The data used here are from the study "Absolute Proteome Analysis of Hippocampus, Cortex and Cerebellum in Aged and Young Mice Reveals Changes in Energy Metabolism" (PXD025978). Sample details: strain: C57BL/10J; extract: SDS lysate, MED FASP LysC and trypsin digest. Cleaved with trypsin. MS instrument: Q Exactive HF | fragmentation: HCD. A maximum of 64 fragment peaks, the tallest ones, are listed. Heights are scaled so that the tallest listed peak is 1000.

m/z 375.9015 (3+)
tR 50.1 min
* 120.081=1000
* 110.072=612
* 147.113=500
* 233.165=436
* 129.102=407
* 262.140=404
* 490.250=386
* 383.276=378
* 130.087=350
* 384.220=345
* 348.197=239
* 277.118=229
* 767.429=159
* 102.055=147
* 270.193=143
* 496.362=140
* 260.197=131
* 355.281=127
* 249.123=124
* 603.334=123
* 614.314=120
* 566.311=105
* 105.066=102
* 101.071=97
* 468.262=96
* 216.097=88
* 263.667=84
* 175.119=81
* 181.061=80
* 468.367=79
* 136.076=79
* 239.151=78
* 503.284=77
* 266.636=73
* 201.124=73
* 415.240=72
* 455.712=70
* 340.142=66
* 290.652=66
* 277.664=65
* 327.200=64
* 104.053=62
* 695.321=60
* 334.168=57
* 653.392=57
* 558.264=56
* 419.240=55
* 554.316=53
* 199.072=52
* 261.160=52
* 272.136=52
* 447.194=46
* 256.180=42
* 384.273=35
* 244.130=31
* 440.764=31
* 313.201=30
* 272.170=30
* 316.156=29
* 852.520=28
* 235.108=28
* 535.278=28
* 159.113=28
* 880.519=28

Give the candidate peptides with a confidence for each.
HRFLVNLVK (prob. 99%)

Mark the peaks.
* 110.072 = immonium H
* 120.081 = immonium F
* 129.102 = y1-H2O
* 130.087 = y1-NH3
* 147.113 = y1
* 277.664 = b4 2+
* 327.200 = b5 2+
* 384.220 = b6 2+
* 440.764 = b7 2+
* 554.316 = b4
* 653.392 = b5
* 767.429 = b6
* 852.520 = a7
* 880.519 = b7

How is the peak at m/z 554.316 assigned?
m/z 554.316, ion b4, the first 4 residues (HRFL), charge 1+.

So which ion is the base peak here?
Ion immonium F is the peak at m/z 120.081: the immonium ion of phenylalanine.

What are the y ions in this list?
y1.

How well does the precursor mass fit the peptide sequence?
Expected m/z 375.9012; deviation +0.7 ppm.